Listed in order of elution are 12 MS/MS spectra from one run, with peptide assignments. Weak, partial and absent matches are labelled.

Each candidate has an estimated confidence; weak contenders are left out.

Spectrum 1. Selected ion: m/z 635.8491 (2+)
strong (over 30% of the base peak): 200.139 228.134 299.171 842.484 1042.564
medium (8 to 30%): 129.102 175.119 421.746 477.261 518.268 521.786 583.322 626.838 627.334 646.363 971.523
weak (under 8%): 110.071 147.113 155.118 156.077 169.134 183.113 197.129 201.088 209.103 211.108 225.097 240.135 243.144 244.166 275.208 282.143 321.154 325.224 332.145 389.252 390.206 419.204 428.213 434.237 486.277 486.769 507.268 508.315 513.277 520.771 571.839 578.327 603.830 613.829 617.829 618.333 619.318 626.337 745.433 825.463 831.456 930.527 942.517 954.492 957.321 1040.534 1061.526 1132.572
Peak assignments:
842.484,y7
228.134,b2
200.139,a2
1042.564,y9
299.171,b3
421.746,y7++
971.523,y8
627.334,prec-NH3++ M+1
626.838,prec-NH3++
521.786,y9++
477.261,y8-H2O++
646.363,y5
175.119,y1
518.268,y4
578.327,y10++
428.213,b4
825.463,y7-NH3
626.337,prec-H2O++
201.088,internal AE
169.134,internal PV-CO
745.433,y6
325.224,internal PVK
282.143,b3-NH3
954.492,y8-NH3
197.129,internal PV
390.206,y3
513.277,y9-NH3++
211.108,b2-NH3
Assignment: NLAEPVKQTNR selected as M+1 [secure]
Formula: C53H92N18O18
Explained intensity: 74%
Bonds covered: 9 of 10
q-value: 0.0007
From protein: Lipolytic protein G-D-S-L family (Amuc_1546, B2ULI0)

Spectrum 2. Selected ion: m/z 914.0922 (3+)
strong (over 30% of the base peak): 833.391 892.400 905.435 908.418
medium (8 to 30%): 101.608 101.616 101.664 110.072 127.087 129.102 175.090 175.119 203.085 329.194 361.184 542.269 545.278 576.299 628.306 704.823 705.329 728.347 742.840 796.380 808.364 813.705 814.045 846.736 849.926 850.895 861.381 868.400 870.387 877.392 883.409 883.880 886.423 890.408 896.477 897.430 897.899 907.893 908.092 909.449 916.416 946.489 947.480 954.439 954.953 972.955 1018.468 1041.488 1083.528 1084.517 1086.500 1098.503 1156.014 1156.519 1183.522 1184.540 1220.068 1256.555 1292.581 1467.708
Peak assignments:
908.418,prec-NH3+++
833.391,y6
814.045,y20+++ M+1
1156.519,y19++ M+1
946.489,y7
705.329,y5
542.269,y8++
1083.528,y8
742.840,y12++
916.416,y15++
110.072,imm(H)
175.119,y1
1156.014,y19++
203.085,b2
897.899,b16++
846.736,y21+++
909.449,b8
576.299,y4
908.092,prec-H2O+++
1041.488,y17++
1098.503,y18++
850.895,y14++
1220.068,y20++
813.705,y20+++
972.955,y16++
175.090,a2
890.408,y22+++
545.278,b5
954.439,b17++
1018.468,b18++
796.380,b7
1256.555,b11
907.893,y15-NH3++
Assignment: AMVKDNHLMTDGNTEHLQEC(pam)INR [favoured]

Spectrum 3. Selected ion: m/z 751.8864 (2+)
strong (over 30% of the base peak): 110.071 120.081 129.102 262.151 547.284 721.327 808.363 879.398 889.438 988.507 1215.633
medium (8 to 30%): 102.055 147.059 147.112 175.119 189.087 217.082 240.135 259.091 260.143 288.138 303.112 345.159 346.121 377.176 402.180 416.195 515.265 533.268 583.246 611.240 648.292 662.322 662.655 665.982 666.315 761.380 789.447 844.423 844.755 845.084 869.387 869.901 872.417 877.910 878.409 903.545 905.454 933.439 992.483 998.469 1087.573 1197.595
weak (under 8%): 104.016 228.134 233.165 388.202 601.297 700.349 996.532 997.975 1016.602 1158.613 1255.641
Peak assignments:
988.507,y9
1215.633,y12
889.438,y8
1087.573,y10
761.380,y7
260.143,a2
303.112,internal C(pam)GA
648.292,y6
288.138,b2
402.180,internal C(pam)GAV
416.195,b4
345.159,b3
533.268,y5
102.055,imm(E)
175.119,y1
515.265,b5
872.417,y8-NH3
388.202,a4
1158.613,y11
228.134,internal GAV
Assignment: LC(pam)GAVVQIDEATGR [favoured]

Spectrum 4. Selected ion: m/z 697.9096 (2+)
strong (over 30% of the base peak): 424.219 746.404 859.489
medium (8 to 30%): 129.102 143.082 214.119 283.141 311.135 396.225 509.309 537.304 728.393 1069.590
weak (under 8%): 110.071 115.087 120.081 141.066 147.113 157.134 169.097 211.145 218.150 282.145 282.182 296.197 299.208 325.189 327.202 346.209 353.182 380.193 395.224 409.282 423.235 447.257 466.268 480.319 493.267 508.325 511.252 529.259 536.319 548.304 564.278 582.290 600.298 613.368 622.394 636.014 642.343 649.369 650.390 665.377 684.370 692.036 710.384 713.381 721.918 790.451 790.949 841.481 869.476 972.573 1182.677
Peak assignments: none
Assignment: no confident match

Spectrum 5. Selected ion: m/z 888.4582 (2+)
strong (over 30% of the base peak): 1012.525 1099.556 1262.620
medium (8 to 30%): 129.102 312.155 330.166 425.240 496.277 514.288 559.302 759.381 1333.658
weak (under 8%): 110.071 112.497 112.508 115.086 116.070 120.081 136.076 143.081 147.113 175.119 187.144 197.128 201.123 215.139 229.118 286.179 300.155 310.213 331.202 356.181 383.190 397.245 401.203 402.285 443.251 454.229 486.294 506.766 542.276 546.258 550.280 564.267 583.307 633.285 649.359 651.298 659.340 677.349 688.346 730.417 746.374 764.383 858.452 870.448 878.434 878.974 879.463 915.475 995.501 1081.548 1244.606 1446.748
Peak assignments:
1012.525,y9
1099.556,y10
1262.620,y11
559.302,y4
1333.658,y12
312.155,b3-H2O
330.166,b3
425.240,b4-H2O
759.381,y6
514.288,b5
496.277,b5-H2O
443.251,b4
915.475,y8
506.766,y9++
229.118,b2
215.139,internal LT
688.346,y5
201.123,a2
175.119,y1
746.374,b7-H2O
486.294,a5
187.144,internal LT-CO
659.340,b6-H2O
858.452,y7
677.349,b6
136.076,imm(Y)
764.383,b7
286.179,internal TLA
1446.748,y13
542.276,y4-NH3
995.501,y9-NH3
197.128,internal LT-H2O
300.155,internal VAE
550.280,y10++
1081.548,y10-H2O
1244.606,y11-H2O
649.359,a6
454.229,internal PGVAE
Assignment: DLTLAYSPGVAEPC(pam)LR [favoured]

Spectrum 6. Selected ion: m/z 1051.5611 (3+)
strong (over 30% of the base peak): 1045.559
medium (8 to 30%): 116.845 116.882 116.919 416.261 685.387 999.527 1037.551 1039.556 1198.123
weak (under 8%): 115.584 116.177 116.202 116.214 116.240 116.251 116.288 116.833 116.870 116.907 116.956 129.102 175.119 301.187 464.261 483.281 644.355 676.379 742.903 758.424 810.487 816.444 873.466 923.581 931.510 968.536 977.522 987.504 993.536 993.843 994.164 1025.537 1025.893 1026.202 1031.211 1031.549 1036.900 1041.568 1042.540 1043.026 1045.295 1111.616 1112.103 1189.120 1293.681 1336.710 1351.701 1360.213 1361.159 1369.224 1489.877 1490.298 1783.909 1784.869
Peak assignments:
1045.559,prec-H2O+++
175.119,y1
977.522,b21-H2O++
931.510,b9
1336.710,y26-NH3++
464.261,b5
483.281,y8++
Assignment: AAAHLPRVDAIGGSSAGVIIN(deam)SEVRTSSLFR [uncertain] or AAAHLPRVDAIGGSSAGVIINSEVRTSSLFR selected as M+1 [outside chance]
The extra dalton could be deamidation or an isotope peak.

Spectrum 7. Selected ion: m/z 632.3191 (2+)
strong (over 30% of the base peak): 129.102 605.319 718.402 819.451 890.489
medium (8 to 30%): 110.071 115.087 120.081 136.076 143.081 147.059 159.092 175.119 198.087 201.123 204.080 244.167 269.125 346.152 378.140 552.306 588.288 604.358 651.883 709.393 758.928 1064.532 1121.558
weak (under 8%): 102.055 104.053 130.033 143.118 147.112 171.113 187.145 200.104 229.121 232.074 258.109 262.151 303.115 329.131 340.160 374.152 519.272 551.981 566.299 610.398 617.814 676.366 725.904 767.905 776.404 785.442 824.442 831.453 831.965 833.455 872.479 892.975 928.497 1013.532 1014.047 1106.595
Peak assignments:
605.319,y4
890.489,y7
819.451,y6
718.402,y5
120.081,imm(F)
1121.558,y9
143.081,b2
115.087,a2
175.119,y1
159.092,imm(W)
204.080,internal GC(pam)-CO
346.152,a4
588.288,y4-NH3
1064.532,y8
232.074,internal GC(pam)
872.479,y7-H2O
200.104,b3
374.152,b4
Assignment: AAGC(pam)ATLPFWR [favoured]

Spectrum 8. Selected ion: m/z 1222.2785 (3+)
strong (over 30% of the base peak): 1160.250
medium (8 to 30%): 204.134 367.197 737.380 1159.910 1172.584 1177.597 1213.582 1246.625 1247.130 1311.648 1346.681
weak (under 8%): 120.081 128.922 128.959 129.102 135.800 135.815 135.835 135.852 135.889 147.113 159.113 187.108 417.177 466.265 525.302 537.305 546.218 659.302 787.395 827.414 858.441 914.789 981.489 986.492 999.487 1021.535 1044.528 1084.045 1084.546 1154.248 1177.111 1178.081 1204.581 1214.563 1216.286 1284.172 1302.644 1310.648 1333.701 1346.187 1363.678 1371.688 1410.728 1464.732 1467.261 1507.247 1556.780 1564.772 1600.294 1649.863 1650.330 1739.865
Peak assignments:
1160.250,y34+++
1247.130,y25++
1346.681,y27++
367.197,y3
1177.597,b23++
1311.648,y13
204.134,y2
1172.584,b11
737.380,y7
159.113,a2
1410.728,y28++
1084.546,b21++
1302.644,y26-NH3++
129.102,y1-H2O
1044.528,b10
1216.286,prec-H2O+++
1464.732,b29++
466.265,y4
546.218,internal PFGDE
659.302,internal PFGDEL
417.177,internal PFGD
1333.701,b27++
537.305,y5
1467.261,y29++
999.487,y9
187.108,b2
1739.865,y34++
120.081,imm(F)
147.113,y1
1600.294,b32++
1564.772,b31++
Assignment: SVPFGDELKAQPQ(deam)GGGVTLREADGGVVFDAEAVYGK [outside chance]

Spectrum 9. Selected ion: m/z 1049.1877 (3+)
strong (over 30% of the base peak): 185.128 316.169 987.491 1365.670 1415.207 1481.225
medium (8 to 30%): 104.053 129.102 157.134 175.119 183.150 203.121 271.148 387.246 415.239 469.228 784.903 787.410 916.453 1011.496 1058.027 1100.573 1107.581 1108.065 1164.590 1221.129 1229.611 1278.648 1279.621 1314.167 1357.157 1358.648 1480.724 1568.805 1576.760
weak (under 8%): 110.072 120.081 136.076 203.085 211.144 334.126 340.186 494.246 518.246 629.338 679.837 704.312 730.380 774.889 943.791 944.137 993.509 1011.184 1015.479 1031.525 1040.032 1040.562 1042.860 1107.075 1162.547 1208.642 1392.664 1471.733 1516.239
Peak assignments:
1365.670,y24++
987.491,y8
316.169,b3
185.128,b2
1415.207,y25++
1481.225,y26++ M+1
1314.167,y23++
1221.129,y21++
787.410,y6
784.903,y13++
1278.648,y22++
916.453,y7
104.053,imm(M)
1164.590,y20++
1576.760,b15
1100.573,y9
157.134,a2
1358.648,y11
1480.724,y26++
1229.611,y10
469.228,internal PIEE
1107.581,y19++
1058.027,y18++
175.119,y1
415.239,b4
1568.805,y13
1357.157,y24-NH3++
183.150,internal PI-CO
120.081,imm(F)
1516.239,y27++
993.509,y17++
704.312,b7
340.186,internal PIE
494.246,y8++
679.837,y11++
203.085,internal AM
629.338,y4
1471.733,y12
211.144,internal PI
518.246,b5
1042.860,prec-H2O+++
136.076,imm(Y)
730.380,y5
334.126,internal MVC
Assignment: LAMVCADLNVERGGFPIEEIAEGTYKYR selected as M+1 [secure]
Formula: C139H218N36O43S2
Explained intensity: 83%
Bonds covered: 22 of 27
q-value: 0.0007
From protein: Vitamin B12-dependent ribonucleotide reductase (Amuc_1970, B2UNR7)

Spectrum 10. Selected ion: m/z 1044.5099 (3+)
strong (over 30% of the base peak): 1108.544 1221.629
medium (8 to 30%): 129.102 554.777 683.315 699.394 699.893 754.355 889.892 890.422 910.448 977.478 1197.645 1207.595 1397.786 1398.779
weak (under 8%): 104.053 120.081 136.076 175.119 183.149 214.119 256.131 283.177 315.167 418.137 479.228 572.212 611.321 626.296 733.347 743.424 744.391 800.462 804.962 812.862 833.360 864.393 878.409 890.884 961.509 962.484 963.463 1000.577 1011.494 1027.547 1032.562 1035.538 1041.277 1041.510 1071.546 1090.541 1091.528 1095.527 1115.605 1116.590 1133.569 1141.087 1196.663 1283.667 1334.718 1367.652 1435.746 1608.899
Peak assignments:
1108.544,y11
1221.629,y12
129.102,y1-H2O
554.777,y11++
754.355,y7
910.448,y9
683.315,y6
977.478,b9
1207.595,b11
889.892,b18-H2O++
1334.718,y13
1091.528,y11-NH3
1090.541,y11-H2O
1011.494,y10
611.321,y12++
878.409,b8
812.862,b16++
479.228,y4
256.131,internal PTG
120.081,imm(F)
1435.746,y14
104.053,imm(M)
626.296,y5
Assignment: IMKFGDADVMVCGGAEATILPTGVAGFSNMK selected as M+1 [probable]
Formula: C136H220N34O42S4
Explained intensity: 54%
Bonds covered: 14 of 30
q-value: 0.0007
From protein: 3-oxoacyl-[acyl-carrier-protein] synthase 2 (Amuc_1327, B2UKM8)

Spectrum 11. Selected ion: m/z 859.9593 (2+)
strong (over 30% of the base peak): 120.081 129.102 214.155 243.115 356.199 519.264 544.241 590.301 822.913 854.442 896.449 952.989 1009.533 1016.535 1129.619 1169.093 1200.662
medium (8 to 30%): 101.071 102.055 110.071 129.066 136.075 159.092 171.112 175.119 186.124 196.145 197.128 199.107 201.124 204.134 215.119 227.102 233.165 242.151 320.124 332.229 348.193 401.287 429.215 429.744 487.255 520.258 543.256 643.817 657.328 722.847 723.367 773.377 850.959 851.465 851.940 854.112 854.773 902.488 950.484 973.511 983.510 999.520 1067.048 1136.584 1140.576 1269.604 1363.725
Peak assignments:
129.102,y1-H2O
356.199,b3
243.115,b2
1016.535,y10
1200.662,y12
519.264,b4
1129.619,y11
590.301,b5
136.075,imm(Y)
902.488,y9
215.119,a2
851.465,prec-H2O++ M+1
1363.725,y13
850.959,prec-H2O++
102.055,imm(E)
332.229,y3
204.134,y2
348.193,internal LYA
186.124,y2-H2O
999.520,y10-NH3
Assignment: (+26)-CLLYALNGGVDELKGK [favoured]

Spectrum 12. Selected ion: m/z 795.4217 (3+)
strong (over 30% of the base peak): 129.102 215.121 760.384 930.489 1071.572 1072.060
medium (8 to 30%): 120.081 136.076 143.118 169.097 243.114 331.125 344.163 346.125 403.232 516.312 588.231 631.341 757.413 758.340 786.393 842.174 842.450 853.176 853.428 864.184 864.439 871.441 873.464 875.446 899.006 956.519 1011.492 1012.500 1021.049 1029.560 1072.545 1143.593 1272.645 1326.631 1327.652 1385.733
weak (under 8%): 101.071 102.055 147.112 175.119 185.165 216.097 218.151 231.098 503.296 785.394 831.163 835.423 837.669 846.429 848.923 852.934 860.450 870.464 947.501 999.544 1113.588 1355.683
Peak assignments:
215.121,a2
930.489,y9
1071.572,y20++
129.102,y1-H2O
760.384,y7
243.114,b2
1011.492,b19-NH3++
588.231,b5
516.312,y5
631.341,y6
757.413,y14++
346.125,internal TED
403.232,y4
956.519,y18++
1143.593,y11
758.340,b7
1021.049,y19++
853.428,b8-H2O
899.006,y17++
873.464,y8
1029.560,y10
1385.733,y13
344.163,b3
1272.645,y12
1355.683,b12
102.055,imm(E)
218.151,y2
101.071,imm(Q)
147.112,y1
231.098,internal TE
947.501,y18-H2O++
Assignment: (+26)-CITEDLGIKLENVGIEDLGQAK [probable]
Error: +5.4 ppm
Explained intensity: 65%
Bonds covered: 18 of 21
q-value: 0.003
From protein: Chaperonin GroEL (groEL, B2UKV8)

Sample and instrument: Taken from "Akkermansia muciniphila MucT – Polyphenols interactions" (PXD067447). The sample was obtained from Akkermansia muciniphila ATCC BAA-835. Sample conditions: strain: MucT (ATCC BAA-835); material: cells; medium: basal medium; treatment: vehicle control; time: 21 h. Protease: trypsin. Peptides were fragmented with HCD and the spectra were recorded on Orbitrap Exploris 480.